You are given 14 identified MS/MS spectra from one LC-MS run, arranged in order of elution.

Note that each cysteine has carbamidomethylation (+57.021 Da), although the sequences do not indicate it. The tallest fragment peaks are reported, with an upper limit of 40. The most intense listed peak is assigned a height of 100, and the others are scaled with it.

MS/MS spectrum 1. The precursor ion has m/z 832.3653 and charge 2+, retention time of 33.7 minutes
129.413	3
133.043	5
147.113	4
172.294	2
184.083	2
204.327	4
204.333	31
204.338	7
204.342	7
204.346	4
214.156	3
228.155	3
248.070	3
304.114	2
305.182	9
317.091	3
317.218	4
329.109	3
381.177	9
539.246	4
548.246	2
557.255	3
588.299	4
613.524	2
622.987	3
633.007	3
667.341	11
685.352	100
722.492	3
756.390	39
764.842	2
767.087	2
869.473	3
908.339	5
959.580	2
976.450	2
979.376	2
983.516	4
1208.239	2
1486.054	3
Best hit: DGSSCSSNIAPPADGTK (highly likely)
Theoretical neutral mass: 1662.7155 Da | Explained intensity: 66% | Observed mass: 1662.716 Da
Marked peaks:
129.413	3	unknown
133.043	5	Imm-C(cam)
147.113	4	y(1)
172.294	2	unknown
184.083	2	unknown
204.327	4	unknown
204.333	31	unknown
204.338	7	unknown
204.342	7	unknown
204.346	4	unknown
214.156	3	unknown
228.155	3	unknown
248.070	3	internal-SC
304.114	2	unknown
305.182	9	y(3)
317.091	3	unknown
317.218	4	unknown
329.109	3	b(4)-H2O
381.177	9	internal-PPAD
539.246	4	internal-PPADGT
548.246	2	unknown
557.255	3	unknown
588.299	4	y(6)
613.524	2	unknown
622.987	3	unknown
633.007	3	unknown
667.341	11	y(7)-H2O
685.352	100	y(7)
722.492	3	unknown
756.390	39	y(8)
764.842	2	unknown
767.087	2	unknown
869.473	3	y(9)
908.339	5	b(9)
959.580	2	unknown
976.450	2	unknown
979.376	2	b(10)
983.516	4	y(10)
1208.239	2	unknown
1486.054	3	unknown

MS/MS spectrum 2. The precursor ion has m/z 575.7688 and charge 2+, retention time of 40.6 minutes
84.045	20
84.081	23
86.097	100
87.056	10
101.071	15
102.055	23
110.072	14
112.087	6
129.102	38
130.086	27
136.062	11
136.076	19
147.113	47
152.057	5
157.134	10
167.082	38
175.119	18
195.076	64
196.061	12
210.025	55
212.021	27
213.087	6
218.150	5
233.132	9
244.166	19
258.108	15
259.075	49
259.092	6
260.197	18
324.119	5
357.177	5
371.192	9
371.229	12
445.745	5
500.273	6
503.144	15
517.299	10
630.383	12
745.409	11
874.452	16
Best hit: EM(+15.99)EDLQEIK (almost certain)
Theoretical neutral mass: 1149.5224 Da | Explained intensity: 58% | Observed mass: 1149.523 Da
Marked peaks:
84.045	20	Imm-E-H2O
84.081	23	Imm-K-NH3
86.097	100	Imm-L/I
87.056	10	unknown
101.071	15	Imm-Q
102.055	23	a(1)
110.072	14	unknown
112.087	6	unknown
129.102	38	y(1)-H2O
130.086	27	y(1)-NH3
136.062	11	unknown
136.076	19	unknown
147.113	47	y(1)
152.057	5	unknown
157.134	10	unknown
167.082	38	unknown
175.119	18	unknown
195.076	64	unknown
196.061	12	unknown
210.025	55	unknown
212.021	27	unknown
213.087	6	b(2)-CH4SO
218.150	5	unknown
233.132	9	unknown
244.166	19	unknown
258.108	15	internal-QE
259.075	49	b(2)-H2O
259.092	6	unknown
260.197	18	y(2)
324.119	5	unknown
357.177	5	internal-DLQ
371.192	9	internal-LQE
371.229	12	y(3)-H2O
445.745	5	unknown
500.273	6	y(4)-NH3
503.144	15	b(4)-H2O
517.299	10	y(4)
630.383	12	y(5)
745.409	11	y(6)
874.452	16	y(7)

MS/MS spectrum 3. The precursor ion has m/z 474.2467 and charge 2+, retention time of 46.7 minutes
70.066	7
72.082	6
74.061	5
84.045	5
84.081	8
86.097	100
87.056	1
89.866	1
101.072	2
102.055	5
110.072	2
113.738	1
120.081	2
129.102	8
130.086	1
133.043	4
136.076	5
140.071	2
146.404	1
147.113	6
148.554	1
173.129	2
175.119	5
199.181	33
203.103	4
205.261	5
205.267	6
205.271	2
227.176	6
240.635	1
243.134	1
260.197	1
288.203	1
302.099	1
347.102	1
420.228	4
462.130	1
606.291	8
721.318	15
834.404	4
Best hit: LLDGECLK (almost certain)
Theoretical neutral mass: 946.4794 Da | Explained intensity: 77% | Observed mass: 946.479 Da
Marked peaks:
70.066	7	unknown
72.082	6	unknown
74.061	5	unknown
84.045	5	Imm-E-H2O
84.081	8	Imm-K-NH3
86.097	100	Imm-L/I
87.056	1	unknown
89.866	1	unknown
101.072	2	unknown
102.055	5	Imm-E
110.072	2	unknown
113.738	1	unknown
120.081	2	unknown
129.102	8	y(1)-H2O
130.086	1	y(1)-NH3
133.043	4	Imm-C(cam)
136.076	5	unknown
140.071	2	unknown
146.404	1	unknown
147.113	6	y(1)
148.554	1	unknown
173.129	2	unknown
175.119	5	unknown
199.181	33	a(2)
203.103	4	unknown
205.261	5	unknown
205.267	6	unknown
205.271	2	unknown
227.176	6	b(2)
240.635	1	unknown
243.134	1	unknown
260.197	1	y(2)
288.203	1	unknown
302.099	1	internal-DGE
347.102	1	internal-GEC
420.228	4	y(3)
462.130	1	internal-DGEC
606.291	8	y(5)
721.318	15	y(6)
834.404	4	y(7)

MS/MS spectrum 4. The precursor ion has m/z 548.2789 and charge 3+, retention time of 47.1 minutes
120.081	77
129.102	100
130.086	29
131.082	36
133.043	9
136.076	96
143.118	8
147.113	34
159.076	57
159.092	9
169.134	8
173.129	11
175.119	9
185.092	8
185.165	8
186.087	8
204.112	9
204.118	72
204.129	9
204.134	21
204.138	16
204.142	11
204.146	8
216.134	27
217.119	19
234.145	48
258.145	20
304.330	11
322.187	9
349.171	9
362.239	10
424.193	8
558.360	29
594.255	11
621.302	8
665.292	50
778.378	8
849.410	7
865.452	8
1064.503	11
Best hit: TGVLAHSQAIANMDSK (almost certain)
Theoretical neutral mass: 1641.8145 Da | Explained intensity: 52% | Observed mass: 1641.815 Da
Marked peaks:
120.081	77	unknown
129.102	100	y(1)-H2O
130.086	29	y(1)-NH3
131.082	36	a(2)
133.043	9	unknown
136.076	96	unknown
143.118	8	unknown
147.113	34	y(1)
159.076	57	b(2)
159.092	9	unknown
169.134	8	unknown
173.129	11	unknown
175.119	9	unknown
185.092	8	unknown
185.165	8	unknown
186.087	8	unknown
204.112	9	unknown
204.118	72	unknown
204.129	9	unknown
204.134	21	unknown
204.138	16	unknown
204.142	11	unknown
204.146	8	unknown
216.134	27	y(2)-H2O
217.119	19	y(2)-NH3
234.145	48	y(2)
258.145	20	b(3)
304.330	11	unknown
322.187	9	internal-LAH
349.171	9	y(3)
362.239	10	unknown
424.193	8	internal-AHSQ
558.360	29	unknown
594.255	11	y(5)
621.302	8	unknown
665.292	50	y(6)
778.378	8	y(7)
849.410	7	y(8)
865.452	8	b(9)
1064.503	11	y(10)

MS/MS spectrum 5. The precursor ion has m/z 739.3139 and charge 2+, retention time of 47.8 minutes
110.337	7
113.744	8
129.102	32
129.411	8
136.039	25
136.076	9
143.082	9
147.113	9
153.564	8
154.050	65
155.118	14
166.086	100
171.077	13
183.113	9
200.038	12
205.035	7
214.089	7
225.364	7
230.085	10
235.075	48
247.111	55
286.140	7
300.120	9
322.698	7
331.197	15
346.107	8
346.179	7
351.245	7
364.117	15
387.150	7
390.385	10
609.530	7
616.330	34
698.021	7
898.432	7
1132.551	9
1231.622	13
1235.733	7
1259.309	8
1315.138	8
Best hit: SM(+15.99)ESEYEM(+15.99)ALQK (highly likely)
Theoretical neutral mass: 1476.6112 Da | Explained intensity: 24% | Observed mass: 1476.613 Da
Marked peaks:
110.337	7	unknown
113.744	8	unknown
129.102	32	y(1)-H2O
129.411	8	unknown
136.039	25	unknown
136.076	9	Imm-Y
143.082	9	unknown
147.113	9	y(1)
153.564	8	unknown
154.050	65	unknown
155.118	14	unknown
166.086	100	unknown
171.077	13	b(2)-CH4SO
183.113	9	unknown
200.038	12	unknown
205.035	7	unknown
214.089	7	unknown
225.364	7	unknown
230.085	10	unknown
235.075	48	b(2)
247.111	55	unknown
286.140	7	unknown
300.120	9	b(3)-CH4SO
322.698	7	unknown
331.197	15	unknown
346.107	8	b(3)-H2O
346.179	7	unknown
351.245	7	unknown
364.117	15	b(3)
387.150	7	b(4)-CH4SO
390.385	10	unknown
609.530	7	unknown
616.330	34	unknown
698.021	7	unknown
898.432	7	y(7)
1132.551	9	unknown
1231.622	13	unknown
1235.733	7	unknown
1259.309	8	unknown
1315.138	8	unknown

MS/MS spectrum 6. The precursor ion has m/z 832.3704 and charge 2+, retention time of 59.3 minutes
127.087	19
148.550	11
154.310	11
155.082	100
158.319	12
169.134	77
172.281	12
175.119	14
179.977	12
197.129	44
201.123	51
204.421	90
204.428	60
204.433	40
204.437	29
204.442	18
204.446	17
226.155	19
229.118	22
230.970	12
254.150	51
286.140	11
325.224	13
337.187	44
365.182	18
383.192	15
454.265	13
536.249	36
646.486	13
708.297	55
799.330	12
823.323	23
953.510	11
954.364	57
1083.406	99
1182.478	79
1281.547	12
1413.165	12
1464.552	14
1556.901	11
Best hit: VEGPVVEMDGDEMTR (almost certain)
Theoretical neutral mass: 1662.7229 Da | Explained intensity: 43% | Observed mass: 1662.726 Da
Marked peaks:
127.087	19	unknown
148.550	11	unknown
154.310	11	unknown
155.082	100	unknown
158.319	12	unknown
169.134	77	unknown
172.281	12	unknown
175.119	14	y(1)
179.977	12	unknown
197.129	44	unknown
201.123	51	a(2)
204.421	90	unknown
204.428	60	unknown
204.433	40	unknown
204.437	29	unknown
204.442	18	unknown
204.446	17	unknown
226.155	19	unknown
229.118	22	b(2)
230.970	12	unknown
254.150	51	internal-GPV
286.140	11	b(3)
325.224	13	unknown
337.187	44	unknown
365.182	18	b(4)-H2O
383.192	15	b(4)
454.265	13	unknown
536.249	36	y(4)
646.486	13	unknown
708.297	55	y(6)
799.330	12	unknown
823.323	23	y(7)
953.510	11	unknown
954.364	57	y(8)
1083.406	99	y(9)
1182.478	79	y(10)
1281.547	12	y(11)
1413.165	12	unknown
1464.552	14	unknown
1556.901	11	unknown

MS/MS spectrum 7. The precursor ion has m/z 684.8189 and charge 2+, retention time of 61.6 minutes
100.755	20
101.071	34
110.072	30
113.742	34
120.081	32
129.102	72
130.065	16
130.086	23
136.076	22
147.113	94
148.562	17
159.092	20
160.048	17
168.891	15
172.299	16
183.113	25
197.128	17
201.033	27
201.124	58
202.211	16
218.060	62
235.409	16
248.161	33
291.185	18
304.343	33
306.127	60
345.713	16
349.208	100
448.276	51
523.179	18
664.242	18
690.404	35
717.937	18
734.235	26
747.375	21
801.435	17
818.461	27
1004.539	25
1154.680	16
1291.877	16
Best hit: GCM(+15.99)WQLEVTTK (almost certain)
Theoretical neutral mass: 1367.6214 Da | Explained intensity: 48% | Observed mass: 1367.623 Da
Marked peaks:
100.755	20	unknown
101.071	34	Imm-Q
110.072	30	unknown
113.742	34	unknown
120.081	32	unknown
129.102	72	y(1)-H2O
130.065	16	unknown
130.086	23	y(1)-NH3
136.076	22	unknown
147.113	94	y(1)
148.562	17	unknown
159.092	20	Imm-W
160.048	17	unknown
168.891	15	unknown
172.299	16	unknown
183.113	25	unknown
197.128	17	unknown
201.033	27	unknown
201.124	58	unknown
202.211	16	unknown
218.060	62	b(2)
235.409	16	unknown
248.161	33	y(2)
291.185	18	unknown
304.343	33	unknown
306.127	60	unknown
345.713	16	unknown
349.208	100	y(3)
448.276	51	y(4)
523.179	18	unknown
664.242	18	unknown
690.404	35	y(6)
717.937	18	unknown
734.235	26	unknown
747.375	21	unknown
801.435	17	y(7)-NH3
818.461	27	y(7)
1004.539	25	y(8)
1154.680	16	unknown
1291.877	16	unknown

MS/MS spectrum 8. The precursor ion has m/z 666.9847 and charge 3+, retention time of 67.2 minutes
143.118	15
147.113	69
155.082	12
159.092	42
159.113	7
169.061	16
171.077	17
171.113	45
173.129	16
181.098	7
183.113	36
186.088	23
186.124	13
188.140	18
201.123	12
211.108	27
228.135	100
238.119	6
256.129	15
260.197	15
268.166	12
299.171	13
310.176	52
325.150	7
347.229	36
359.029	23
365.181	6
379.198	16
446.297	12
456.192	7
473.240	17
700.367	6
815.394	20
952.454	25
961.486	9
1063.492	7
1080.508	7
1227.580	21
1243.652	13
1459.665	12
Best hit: LGQSGPTMFQHDLNYYK (almost certain)
Theoretical neutral mass: 1997.9305 Da | Explained intensity: 40% | Observed mass: 1997.932 Da
Marked peaks:
143.118	15	a(2)
147.113	69	y(1)
155.082	12	unknown
159.092	42	unknown
159.113	7	unknown
169.061	16	unknown
171.077	17	unknown
171.113	45	b(2)
173.129	16	unknown
181.098	7	unknown
183.113	36	unknown
186.088	23	unknown
186.124	13	unknown
188.140	18	unknown
201.123	12	unknown
211.108	27	unknown
228.135	100	unknown
238.119	6	internal-GPT-H2O
256.129	15	internal-GPT
260.197	15	unknown
268.166	12	unknown
299.171	13	b(3)
310.176	52	y(2)
325.150	7	unknown
347.229	36	unknown
359.029	23	unknown
365.181	6	unknown
379.198	16	unknown
446.297	12	unknown
456.192	7	unknown
473.240	17	y(3)
700.367	6	y(5)
815.394	20	y(6)
952.454	25	y(7)
961.486	9	unknown
1063.492	7	y(8)-NH3
1080.508	7	y(8)
1227.580	21	y(9)
1243.652	13	unknown
1459.665	12	y(11)

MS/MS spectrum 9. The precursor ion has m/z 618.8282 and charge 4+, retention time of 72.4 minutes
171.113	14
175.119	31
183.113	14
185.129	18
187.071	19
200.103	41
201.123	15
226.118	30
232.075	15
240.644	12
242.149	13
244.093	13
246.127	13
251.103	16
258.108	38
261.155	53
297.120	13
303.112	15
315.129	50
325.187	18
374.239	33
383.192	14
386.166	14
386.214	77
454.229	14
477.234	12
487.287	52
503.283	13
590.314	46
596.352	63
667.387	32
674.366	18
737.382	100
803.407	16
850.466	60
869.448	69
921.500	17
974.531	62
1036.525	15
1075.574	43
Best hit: RAGTPIASDIAACITPFDKPATAK (highly likely)
Theoretical neutral mass: 2471.2842 Da | Explained intensity: 38% | Observed mass: 2471.284 Da
Marked peaks:
171.113	14	unknown
175.119	31	unknown
183.113	14	unknown
185.129	18	internal-IA
187.071	19	unknown
200.103	41	unknown
201.123	15	y(2)-NH3
226.118	30	unknown
232.075	15	internal-AC
240.644	12	unknown
242.149	13	unknown
244.093	13	unknown
246.127	13	unknown
251.103	16	unknown
258.108	38	unknown
261.155	53	unknown
297.120	13	unknown
303.112	15	internal-AAC
315.129	50	unknown
325.187	18	unknown
374.239	33	unknown
383.192	14	unknown
386.166	14	unknown
386.214	77	b(4)
454.229	14	unknown
477.234	12	unknown
487.287	52	y(5)
503.283	13	unknown
590.314	46	unknown
596.352	63	b(6)
667.387	32	b(7)
674.366	18	unknown
737.382	100	unknown
803.407	16	unknown
850.466	60	unknown
869.448	69	b(9)
921.500	17	unknown
974.531	62	y(9)
1036.525	15	unknown
1075.574	43	y(10)

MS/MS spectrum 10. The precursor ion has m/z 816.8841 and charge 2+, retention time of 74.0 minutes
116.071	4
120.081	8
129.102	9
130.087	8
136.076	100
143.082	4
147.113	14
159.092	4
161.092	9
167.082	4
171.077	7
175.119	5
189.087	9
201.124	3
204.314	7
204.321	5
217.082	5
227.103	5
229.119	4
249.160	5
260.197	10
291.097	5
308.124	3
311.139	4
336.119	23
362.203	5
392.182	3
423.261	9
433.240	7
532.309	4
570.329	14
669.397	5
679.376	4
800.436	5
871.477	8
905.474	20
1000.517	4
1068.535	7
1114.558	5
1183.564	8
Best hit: TSTDNNEAMVFYLK (almost certain)
Theoretical neutral mass: 1631.7501 Da | Explained intensity: 63% | Observed mass: 1631.754 Da
Marked peaks:
116.071	4	unknown
120.081	8	Imm-F
129.102	9	y(1)-H2O
130.087	8	y(1)-NH3
136.076	100	Imm-Y
143.082	4	unknown
147.113	14	y(1)
159.092	4	unknown
161.092	9	a(2)
167.082	4	unknown
171.077	7	b(2)-H2O
175.119	5	unknown
189.087	9	b(2)
201.124	3	unknown
204.314	7	unknown
204.321	5	unknown
217.082	5	internal-TD
227.103	5	unknown
229.119	4	unknown
249.160	5	unknown
260.197	10	y(2)
291.097	5	unknown
308.124	3	unknown
311.139	4	internal-FY
336.119	23	unknown
362.203	5	unknown
392.182	3	unknown
423.261	9	y(3)
433.240	7	unknown
532.309	4	unknown
570.329	14	y(4)
669.397	5	y(5)
679.376	4	unknown
800.436	5	y(6)
871.477	8	y(7)
905.474	20	unknown
1000.517	4	y(8)
1068.535	7	unknown
1114.558	5	y(9)
1183.564	8	unknown

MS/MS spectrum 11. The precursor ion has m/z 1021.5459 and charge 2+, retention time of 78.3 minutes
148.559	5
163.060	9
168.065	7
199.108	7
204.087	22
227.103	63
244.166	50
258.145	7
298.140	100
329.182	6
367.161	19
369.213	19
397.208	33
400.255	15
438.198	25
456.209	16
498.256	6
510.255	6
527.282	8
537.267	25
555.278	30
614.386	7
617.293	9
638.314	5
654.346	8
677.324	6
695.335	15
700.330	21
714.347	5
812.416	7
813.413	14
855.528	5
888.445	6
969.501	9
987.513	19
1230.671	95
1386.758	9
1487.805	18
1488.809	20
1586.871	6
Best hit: SAPEAVTGVPYDQLTIGVPK (highly likely)
Theoretical neutral mass: 2041.0732 Da | Explained intensity: 81% | Observed mass: 2041.077 Da
Marked peaks:
148.559	5	unknown
163.060	9	unknown
168.065	7	unknown
199.108	7	internal-PE-CO
204.087	22	unknown
227.103	63	internal-PE
244.166	50	y(2)
258.145	7	internal-VTG
298.140	100	internal-APE
329.182	6	internal-AVTG
367.161	19	b(4)-H2O
369.213	19	unknown
397.208	33	internal-PEAV
400.255	15	y(4)
438.198	25	b(5)-H2O
456.209	16	b(5)
498.256	6	internal-PEAVT
510.255	6	unknown
527.282	8	a(6)
537.267	25	b(6)-H2O
555.278	30	b(6)
614.386	7	y(6)
617.293	9	internal-PYDQL
638.314	5	b(7)-H2O
654.346	8	unknown
677.324	6	unknown
695.335	15	b(8)-H2O
700.330	21	unknown
714.347	5	unknown
812.416	7	b(9)
813.413	14	unknown
855.528	5	y(8)
888.445	6	unknown
969.501	9	y(19)-NH3^2
987.513	19	unknown
1230.671	95	y(11)
1386.758	9	y(13)
1487.805	18	y(14)
1488.809	20	y(14) iso1
1586.871	6	y(15)

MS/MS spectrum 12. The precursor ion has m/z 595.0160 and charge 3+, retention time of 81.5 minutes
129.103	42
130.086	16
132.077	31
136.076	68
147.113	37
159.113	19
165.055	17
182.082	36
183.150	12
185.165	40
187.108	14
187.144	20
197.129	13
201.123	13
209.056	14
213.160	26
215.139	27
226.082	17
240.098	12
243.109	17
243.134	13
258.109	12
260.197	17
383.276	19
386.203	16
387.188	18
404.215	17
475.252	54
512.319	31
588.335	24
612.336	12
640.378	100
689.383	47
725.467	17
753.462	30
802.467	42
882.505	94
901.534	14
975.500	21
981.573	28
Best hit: RLLEQIEVLTLAQEK (almost certain)
Theoretical neutral mass: 1782.0251 Da | Explained intensity: 72% | Observed mass: 1782.026 Da
Marked peaks:
129.103	42	y(1)-H2O
130.086	16	y(1)-NH3
132.077	31	unknown
136.076	68	unknown
147.113	37	y(1)
159.113	19	unknown
165.055	17	unknown
182.082	36	unknown
183.150	12	unknown
185.165	40	internal-VL-CO
187.108	14	unknown
187.144	20	internal-LT-CO
197.129	13	internal-LT-H2O
201.123	13	unknown
209.056	14	unknown
213.160	26	internal-VL
215.139	27	internal-LT
226.082	17	unknown
240.098	12	internal-EQ-H2O
243.109	17	unknown
243.134	13	internal-LE
258.109	12	internal-EQ
260.197	17	unknown
383.276	19	b(3)
386.203	16	y(3)-H2O
387.188	18	y(3)-NH3
404.215	17	y(3)
475.252	54	y(4)
512.319	31	b(4)
588.335	24	y(5)
612.336	12	unknown
640.378	100	b(5)
689.383	47	y(6)
725.467	17	a(6)
753.462	30	b(6)
802.467	42	y(7)
882.505	94	b(7)
901.534	14	y(8)
975.500	21	unknown
981.573	28	b(8)

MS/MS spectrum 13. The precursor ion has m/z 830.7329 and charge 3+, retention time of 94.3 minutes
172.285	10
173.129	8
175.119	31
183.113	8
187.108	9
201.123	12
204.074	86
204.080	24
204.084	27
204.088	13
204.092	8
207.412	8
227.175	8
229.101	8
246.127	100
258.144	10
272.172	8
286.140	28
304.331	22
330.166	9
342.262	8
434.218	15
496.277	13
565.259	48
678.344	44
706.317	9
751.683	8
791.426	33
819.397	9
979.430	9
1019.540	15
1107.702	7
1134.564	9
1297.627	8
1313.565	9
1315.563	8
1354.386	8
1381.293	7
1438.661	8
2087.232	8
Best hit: CIPIHNEDLTYDDLLLMMQR (highly likely)
Theoretical neutral mass: 2489.1753 Da | Explained intensity: 47% | Observed mass: 2489.177 Da
Marked peaks:
172.285	10	unknown
173.129	8	unknown
175.119	31	y(1)
183.113	8	unknown
187.108	9	unknown
201.123	12	unknown
204.074	86	unknown
204.080	24	unknown
204.084	27	unknown
204.088	13	unknown
204.092	8	unknown
207.412	8	unknown
227.175	8	internal-LL
229.101	8	unknown
246.127	100	a(2)
258.144	10	unknown
272.172	8	unknown
286.140	28	unknown
304.331	22	unknown
330.166	9	internal-DLT
342.262	8	unknown
434.218	15	y(3)
496.277	13	unknown
565.259	48	y(4)
678.344	44	y(5)
706.317	9	internal-PIHNED
751.683	8	unknown
791.426	33	y(6)
819.397	9	unknown
979.430	9	b(8)
1019.540	15	y(8)
1107.702	7	unknown
1134.564	9	y(9)
1297.627	8	y(10)
1313.565	9	unknown
1315.563	8	unknown
1354.386	8	unknown
1381.293	7	unknown
1438.661	8	unknown
2087.232	8	unknown

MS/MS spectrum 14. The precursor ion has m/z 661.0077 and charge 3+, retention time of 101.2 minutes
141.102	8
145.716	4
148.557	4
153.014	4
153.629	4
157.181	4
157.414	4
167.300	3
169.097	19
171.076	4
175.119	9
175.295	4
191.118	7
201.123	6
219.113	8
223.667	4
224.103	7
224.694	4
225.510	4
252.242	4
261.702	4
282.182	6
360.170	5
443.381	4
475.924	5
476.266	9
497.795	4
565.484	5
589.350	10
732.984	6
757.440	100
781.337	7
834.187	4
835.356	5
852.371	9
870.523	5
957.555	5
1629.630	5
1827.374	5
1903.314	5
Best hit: FAMCSALAATSLPALVMAR (almost certain)
Theoretical neutral mass: 1979.9995 Da | Explained intensity: 66% | Observed mass: 1980.001 Da
Marked peaks:
141.102	8	internal-PA-CO
145.716	4	unknown
148.557	4	unknown
153.014	4	unknown
153.629	4	unknown
157.181	4	unknown
157.414	4	unknown
167.300	3	unknown
169.097	19	internal-PA
171.076	4	unknown
175.119	9	y(1)
175.295	4	unknown
191.118	7	a(2)
201.123	6	internal-SL
219.113	8	b(2)
223.667	4	unknown
224.103	7	unknown
224.694	4	unknown
225.510	4	unknown
252.242	4	unknown
261.702	4	unknown
282.182	6	internal-LPA
360.170	5	y(3)-NH3
443.381	4	unknown
475.924	5	unknown
476.266	9	y(4)
497.795	4	unknown
565.484	5	unknown
589.350	10	y(5)
732.984	6	unknown
757.440	100	y(7)
781.337	7	b(7)
834.187	4	unknown
835.356	5	unknown
852.371	9	b(8)
870.523	5	y(8)
957.555	5	y(9)
1629.630	5	unknown
1827.374	5	unknown
1903.314	5	unknown

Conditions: Proteolysis: trypsin. Mass spectrometer: Q Exactive.